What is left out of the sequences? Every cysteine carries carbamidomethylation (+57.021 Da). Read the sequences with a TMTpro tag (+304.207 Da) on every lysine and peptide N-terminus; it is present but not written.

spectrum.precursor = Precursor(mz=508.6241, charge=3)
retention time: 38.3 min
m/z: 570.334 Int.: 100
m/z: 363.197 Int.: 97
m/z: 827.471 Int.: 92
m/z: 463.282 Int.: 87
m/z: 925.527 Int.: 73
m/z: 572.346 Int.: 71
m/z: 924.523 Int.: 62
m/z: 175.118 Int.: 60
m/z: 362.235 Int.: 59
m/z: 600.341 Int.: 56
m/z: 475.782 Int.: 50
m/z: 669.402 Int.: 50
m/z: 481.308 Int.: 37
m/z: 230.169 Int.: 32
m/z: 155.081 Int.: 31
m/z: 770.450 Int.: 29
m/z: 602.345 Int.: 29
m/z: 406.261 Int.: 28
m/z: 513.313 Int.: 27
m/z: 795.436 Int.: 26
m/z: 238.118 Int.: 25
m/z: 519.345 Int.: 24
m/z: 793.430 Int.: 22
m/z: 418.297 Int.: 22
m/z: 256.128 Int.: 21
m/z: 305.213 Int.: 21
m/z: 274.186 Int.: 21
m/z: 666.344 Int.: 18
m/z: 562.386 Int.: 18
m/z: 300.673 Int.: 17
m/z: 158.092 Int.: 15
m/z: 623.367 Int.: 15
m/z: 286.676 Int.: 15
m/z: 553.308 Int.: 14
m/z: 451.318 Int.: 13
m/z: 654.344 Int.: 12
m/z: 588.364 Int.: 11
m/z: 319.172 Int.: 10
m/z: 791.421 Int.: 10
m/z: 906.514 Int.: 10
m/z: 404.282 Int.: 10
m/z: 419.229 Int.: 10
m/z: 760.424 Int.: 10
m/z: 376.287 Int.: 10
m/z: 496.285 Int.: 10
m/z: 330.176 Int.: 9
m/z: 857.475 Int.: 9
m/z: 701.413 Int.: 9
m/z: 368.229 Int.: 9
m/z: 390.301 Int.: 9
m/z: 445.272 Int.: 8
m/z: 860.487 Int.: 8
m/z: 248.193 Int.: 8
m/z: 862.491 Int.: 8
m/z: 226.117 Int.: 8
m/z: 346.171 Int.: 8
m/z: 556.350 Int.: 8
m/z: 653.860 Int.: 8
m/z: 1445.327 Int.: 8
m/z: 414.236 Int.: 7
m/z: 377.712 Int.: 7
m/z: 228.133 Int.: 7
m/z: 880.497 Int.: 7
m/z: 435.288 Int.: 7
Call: TGHPGTVGPAGIR
How sure: near certain
Modifications: only the fixed ones | Molecular formula: C60[13C]7H111N19[15N]2O19 | Precursor error: -2.4 ppm | Bond coverage: 9 of 12 | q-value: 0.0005 | Order taken from the database: P9-I12
Fragment assignments:
m/z: 570.334 Int.: 100 y6
m/z: 363.197 Int.: 97 ?
m/z: 827.471 Int.: 92 y9
m/z: 463.282 Int.: 87 b2
m/z: 925.527 Int.: 73 ?
m/z: 572.346 Int.: 71 a3
m/z: 924.523 Int.: 62 y10
m/z: 175.118 Int.: 60 y1
m/z: 362.235 Int.: 59 ?
m/z: 600.341 Int.: 56 b3
m/z: 475.782 Int.: 50 ?
m/z: 669.402 Int.: 50 y7
m/z: 481.308 Int.: 37 ?
m/z: 230.169 Int.: 32 ?
m/z: 155.081 Int.: 31 int. PG
m/z: 770.450 Int.: 29 y8
m/z: 602.345 Int.: 29 ?
m/z: 406.261 Int.: 28 b1
m/z: 513.313 Int.: 27 y5
m/z: 795.436 Int.: 26 ?
m/z: 238.118 Int.: 25 int. PGT-H2O
m/z: 519.345 Int.: 24 ?
m/z: 793.430 Int.: 22 ?
m/z: 418.297 Int.: 22 ?
m/z: 256.128 Int.: 21 int. PGT
m/z: 305.213 Int.: 21 cleaved tag
m/z: 274.186 Int.: 21 ?
m/z: 666.344 Int.: 18 ?
m/z: 562.386 Int.: 18 ?
m/z: 300.673 Int.: 17 b3++
m/z: 158.092 Int.: 15 y1-NH3
m/z: 623.367 Int.: 15 ?
m/z: 286.676 Int.: 15 ?
m/z: 553.308 Int.: 14 y6-NH3
m/z: 451.318 Int.: 13 ?
m/z: 654.344 Int.: 12 ?
m/z: 588.364 Int.: 11 ?
m/z: 319.172 Int.: 10 ?
m/z: 791.421 Int.: 10 ?
m/z: 906.514 Int.: 10 y10-H2O
m/z: 404.282 Int.: 10 ?
m/z: 419.229 Int.: 10 b6-H2O++
m/z: 760.424 Int.: 10 ?
m/z: 376.287 Int.: 10 ?
m/z: 496.285 Int.: 10 y5-NH3
m/z: 330.176 Int.: 9 ?
m/z: 857.475 Int.: 9 ?
m/z: 701.413 Int.: 9 ?
m/z: 368.229 Int.: 9 ?
m/z: 390.301 Int.: 9 ?
m/z: 445.272 Int.: 8 b2-H2O
m/z: 860.487 Int.: 8 ?
m/z: 248.193 Int.: 8 ?
m/z: 862.491 Int.: 8 ?
m/z: 226.117 Int.: 8 int. GPA
m/z: 346.171 Int.: 8 ?
m/z: 556.350 Int.: 8 ?
m/z: 653.860 Int.: 8 ?
m/z: 1445.327 Int.: 8 ?
m/z: 414.236 Int.: 7 y9++
m/z: 377.712 Int.: 7 b5++
m/z: 228.133 Int.: 7 ?
m/z: 880.497 Int.: 7 ?
m/z: 435.288 Int.: 7 a2

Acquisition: Sampled organism(s): Homo sapiens. The sample: strain: IMR-90; material: lung fibroblast culture supernatant (secretome); method: TMT multiplexed, Orbitrap Fusion Lumos; extract: tryptic peptides. Peptides were generated by digestion with trypsin.